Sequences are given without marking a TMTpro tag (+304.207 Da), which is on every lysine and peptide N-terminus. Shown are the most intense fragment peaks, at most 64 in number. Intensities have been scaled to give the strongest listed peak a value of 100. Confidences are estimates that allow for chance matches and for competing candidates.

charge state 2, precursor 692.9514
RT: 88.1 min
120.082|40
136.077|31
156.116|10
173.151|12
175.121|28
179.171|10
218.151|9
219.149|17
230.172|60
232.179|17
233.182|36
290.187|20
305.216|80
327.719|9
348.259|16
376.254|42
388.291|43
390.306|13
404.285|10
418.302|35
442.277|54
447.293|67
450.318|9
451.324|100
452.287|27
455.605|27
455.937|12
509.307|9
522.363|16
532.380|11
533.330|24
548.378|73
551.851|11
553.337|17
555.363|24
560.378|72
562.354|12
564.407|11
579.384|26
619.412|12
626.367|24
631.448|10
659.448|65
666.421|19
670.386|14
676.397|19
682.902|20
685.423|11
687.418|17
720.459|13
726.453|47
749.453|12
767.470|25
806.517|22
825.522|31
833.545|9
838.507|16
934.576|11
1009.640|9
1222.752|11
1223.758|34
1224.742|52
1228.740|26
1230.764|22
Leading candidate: AAIVFQK - 0.50 or AALVFQK - 0.50
Precursor neutral mass: 1383.888 Da
Marked peaks for the leading candidate: {"120.082": "immonium F", "305.216": "tag ion", "348.259": "a(1)", "376.254": "b(1)", "447.293": "b(2)", "451.324": "y(1)", "532.380": "a(3)", "560.378": "b(3)", "562.354": "y(2)-17", "579.384": "y(2)", "631.448": "a(4)", "659.448": "b(4)", "726.453": "y(3)", "806.517": "b(5)", "825.522": "y(4)", "934.576": "b(6)", "1009.640": "y(6)"}

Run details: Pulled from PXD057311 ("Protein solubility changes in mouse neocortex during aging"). Sampled organism(s): Mus musculus. The sample: run type: fraction series; material: neocortex; fraction: basic pH fraction 30. Proteins were proteolysed with trypsin. How were the spectra acquired? On Orbitrap Exploris 480, using HCD.